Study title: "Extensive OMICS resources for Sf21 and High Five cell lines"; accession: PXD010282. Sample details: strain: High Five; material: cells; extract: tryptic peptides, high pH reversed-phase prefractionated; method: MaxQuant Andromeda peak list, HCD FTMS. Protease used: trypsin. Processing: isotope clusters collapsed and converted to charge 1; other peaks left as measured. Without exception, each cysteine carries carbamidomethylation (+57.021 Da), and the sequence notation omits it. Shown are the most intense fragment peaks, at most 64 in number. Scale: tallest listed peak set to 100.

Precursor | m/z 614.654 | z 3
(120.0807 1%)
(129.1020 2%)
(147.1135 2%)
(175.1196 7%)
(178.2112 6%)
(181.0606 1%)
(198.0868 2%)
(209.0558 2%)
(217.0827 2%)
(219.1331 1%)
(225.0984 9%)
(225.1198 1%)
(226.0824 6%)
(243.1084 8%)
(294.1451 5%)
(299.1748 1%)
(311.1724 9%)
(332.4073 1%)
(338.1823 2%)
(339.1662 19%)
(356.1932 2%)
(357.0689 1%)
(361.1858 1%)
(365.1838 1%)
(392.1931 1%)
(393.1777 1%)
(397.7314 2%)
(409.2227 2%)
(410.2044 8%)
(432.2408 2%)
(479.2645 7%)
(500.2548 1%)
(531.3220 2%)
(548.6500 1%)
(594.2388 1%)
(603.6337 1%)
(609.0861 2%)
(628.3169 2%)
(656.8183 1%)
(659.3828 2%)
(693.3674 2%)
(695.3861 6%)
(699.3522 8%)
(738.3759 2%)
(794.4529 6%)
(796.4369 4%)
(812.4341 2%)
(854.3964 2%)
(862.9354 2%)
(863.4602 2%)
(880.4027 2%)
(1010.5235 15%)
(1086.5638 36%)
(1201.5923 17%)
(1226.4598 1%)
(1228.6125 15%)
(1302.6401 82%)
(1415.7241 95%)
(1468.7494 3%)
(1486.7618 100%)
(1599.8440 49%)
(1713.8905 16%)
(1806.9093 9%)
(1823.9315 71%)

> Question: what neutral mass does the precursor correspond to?
It is 1840.940 Da, since (m/z − 1.00728) × 3 gives that value.

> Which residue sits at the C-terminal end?
R, that is, arginine.

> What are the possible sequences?
QNLALTDEQLAQRGER
P(correct): 99%
Could also be: none close

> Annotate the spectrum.
y1 at 175.1196, y3 at 361.1858, y8 2+ at 479.2645, y9 at 1086.5638, y10 at 1201.5923, y11 at 1302.6401, y12 at 1415.7241, y13 at 1486.7618, y14 at 1599.8440, y15 at 1713.8905, b2 at 243.1084, b3 at 356.1932, y4-NH3 at 500.2548, y5-NH3 at 628.3169, y6-NH3 at 699.3522, y7-NH3 at 812.4341, y13-H2O at 1468.7494, b2-H2O at 225.0984, b2-NH3 at 226.0824, b3-H2O at 338.1823, b3-NH3 at 339.1662, b4-H2O at 409.2227, b4-NH3 at 410.2044, b7-H2O at 738.3759, int TD at 217.0827